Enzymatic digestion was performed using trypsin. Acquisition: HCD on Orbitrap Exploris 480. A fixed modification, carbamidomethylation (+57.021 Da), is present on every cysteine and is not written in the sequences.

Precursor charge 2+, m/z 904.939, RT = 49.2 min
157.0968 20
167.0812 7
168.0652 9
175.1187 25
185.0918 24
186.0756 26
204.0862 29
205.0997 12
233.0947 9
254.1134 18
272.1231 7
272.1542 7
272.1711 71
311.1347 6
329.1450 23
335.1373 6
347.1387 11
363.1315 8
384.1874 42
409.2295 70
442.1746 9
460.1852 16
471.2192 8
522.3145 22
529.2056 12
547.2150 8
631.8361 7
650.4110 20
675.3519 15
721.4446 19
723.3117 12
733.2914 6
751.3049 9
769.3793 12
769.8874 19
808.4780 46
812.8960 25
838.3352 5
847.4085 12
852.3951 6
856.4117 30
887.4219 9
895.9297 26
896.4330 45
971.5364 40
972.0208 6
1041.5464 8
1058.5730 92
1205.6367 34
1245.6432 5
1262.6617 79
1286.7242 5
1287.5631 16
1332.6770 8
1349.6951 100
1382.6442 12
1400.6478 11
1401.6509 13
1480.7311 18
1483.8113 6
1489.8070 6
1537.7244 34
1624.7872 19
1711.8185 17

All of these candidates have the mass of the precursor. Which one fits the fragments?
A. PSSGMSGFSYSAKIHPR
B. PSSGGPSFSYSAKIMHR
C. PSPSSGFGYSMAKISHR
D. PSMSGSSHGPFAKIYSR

Which one? A, PSSGMSGFSYSAKIHPR.

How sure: 99%
Fragment matches: 1349.6951 -> y12 | 1058.5730 -> y9 | 1262.6617 -> y11 | 272.1711 -> y2 | 409.2295 -> y3 | 808.4780 -> y7 | 896.4330 -> parent-NH3²⁺ | 971.5364 -> y8 | 1205.6367 -> y10 | 856.4117 -> y16²⁺ | 895.9297 -> parent-H2O²⁺ | 175.1187 -> y1 | 812.8960 -> y15²⁺ | 185.0918 -> b2 | 329.1450 -> b4 | 522.3145 -> y4 | 157.0968 -> a2 | 650.4110 -> y5 | 769.8874 -> y14²⁺ 13C | 721.4446 -> y6 | 1624.7872 -> y15 | 1480.7311 -> y13 | 254.1134 -> b3-H2O | 1711.8185 -> y16 | 1287.5631 -> b13 | 460.1852 -> b5 | 675.3519 -> y12²⁺ | 1401.6509 -> b14 13C | 1382.6442 -> b14-H2O | 723.3117 -> a8 | 529.2056 -> b6-H2O | 847.4085 -> y16-H2O²⁺ | 769.3793 -> y14²⁺ | 1400.6478 -> b14 | 442.1746 -> b5-H2O | 751.3049 -> b8 | 547.2150 -> b6 | 363.1315 -> int SSGM | 1332.6770 -> y12-NH3 | 1041.5464 -> y9-NH3 | 167.0812 -> b2-H2O | 631.8361 -> y11²⁺ | 272.1231 -> b3 | 311.1347 -> b4-H2O | 733.2914 -> b8-H2O | 838.3352 -> b9 | 1245.6432 -> y11-NH3